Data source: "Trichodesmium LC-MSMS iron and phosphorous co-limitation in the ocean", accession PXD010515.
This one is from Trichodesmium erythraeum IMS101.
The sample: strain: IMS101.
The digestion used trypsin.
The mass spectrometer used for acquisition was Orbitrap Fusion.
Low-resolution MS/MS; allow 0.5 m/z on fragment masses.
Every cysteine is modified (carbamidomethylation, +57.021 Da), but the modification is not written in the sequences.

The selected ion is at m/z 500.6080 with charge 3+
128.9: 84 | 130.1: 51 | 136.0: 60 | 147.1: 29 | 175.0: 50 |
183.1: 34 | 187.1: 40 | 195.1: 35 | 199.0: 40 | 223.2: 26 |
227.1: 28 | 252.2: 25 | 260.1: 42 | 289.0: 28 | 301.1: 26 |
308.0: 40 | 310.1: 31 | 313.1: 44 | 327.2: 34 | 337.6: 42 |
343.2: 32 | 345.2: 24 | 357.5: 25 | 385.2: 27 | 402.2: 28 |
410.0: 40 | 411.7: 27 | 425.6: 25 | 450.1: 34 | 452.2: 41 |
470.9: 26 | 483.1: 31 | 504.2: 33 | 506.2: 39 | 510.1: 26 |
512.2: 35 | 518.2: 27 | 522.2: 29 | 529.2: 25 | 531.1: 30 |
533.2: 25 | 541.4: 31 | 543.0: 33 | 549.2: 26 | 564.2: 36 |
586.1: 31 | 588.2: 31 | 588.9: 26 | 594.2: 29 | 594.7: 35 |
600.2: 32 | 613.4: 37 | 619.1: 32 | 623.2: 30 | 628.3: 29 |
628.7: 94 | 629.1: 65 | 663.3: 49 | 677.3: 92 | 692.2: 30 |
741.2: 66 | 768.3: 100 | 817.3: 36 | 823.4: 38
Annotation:
y1 147.1
y2 260.1
y4 504.2
y6 768.3
y6++ 385.2
y8++ 510.1
y10++ 594.7
b6++ 310.1
b12++ 677.3
b6-H2O++ 301.1
a2 183.1
Imm-Y 136.0
Proposed peptide: LPTLGHITYDELK
Match confidence: 99%
Formula: C69H110N16O21 | Theoretical neutral mass: 1498.8031 Da | Error: -0.6 ppm | Protein's organism: Trichodesmium erythraeum | Observed mass: 1498.802 Da